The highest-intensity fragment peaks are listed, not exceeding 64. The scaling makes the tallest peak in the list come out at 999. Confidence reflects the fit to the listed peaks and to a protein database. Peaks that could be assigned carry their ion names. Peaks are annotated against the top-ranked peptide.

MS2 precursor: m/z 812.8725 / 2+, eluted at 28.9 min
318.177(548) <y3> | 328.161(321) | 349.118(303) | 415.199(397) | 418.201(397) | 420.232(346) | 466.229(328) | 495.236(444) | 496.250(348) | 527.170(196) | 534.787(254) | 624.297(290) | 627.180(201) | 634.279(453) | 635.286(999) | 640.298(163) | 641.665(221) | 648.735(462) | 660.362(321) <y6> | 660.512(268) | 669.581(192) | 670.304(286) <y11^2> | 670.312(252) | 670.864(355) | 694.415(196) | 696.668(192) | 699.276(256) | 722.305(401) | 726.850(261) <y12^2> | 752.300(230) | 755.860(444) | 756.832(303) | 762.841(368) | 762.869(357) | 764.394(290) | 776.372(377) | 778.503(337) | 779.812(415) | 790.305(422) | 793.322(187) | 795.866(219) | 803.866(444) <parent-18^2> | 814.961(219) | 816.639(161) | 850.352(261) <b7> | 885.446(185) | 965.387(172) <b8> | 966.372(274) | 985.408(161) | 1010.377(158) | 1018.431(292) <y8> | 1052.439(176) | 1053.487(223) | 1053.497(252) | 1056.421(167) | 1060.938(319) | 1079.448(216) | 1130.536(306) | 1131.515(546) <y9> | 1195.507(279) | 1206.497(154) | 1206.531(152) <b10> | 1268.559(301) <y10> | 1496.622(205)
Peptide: GDIAHIY[Phospho]DIQTGNK (prob. 99%)
PTMs: phosphorylation on Y7 | Formula: C67H106N19O26P | Monoisotopic mass: 1623.7294 Da | Intensity explained: 19% | Protein: DDB1- and CUL4-associated factor 1 (DCAF1, Q9Y4B6)

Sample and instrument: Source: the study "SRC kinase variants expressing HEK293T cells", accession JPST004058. Taxon: Homo sapiens. Recorded for this sample: strain: HEK293T; material: cell lysate; extract: TiO2 phosphopeptide enrichment. Digest: trypsin.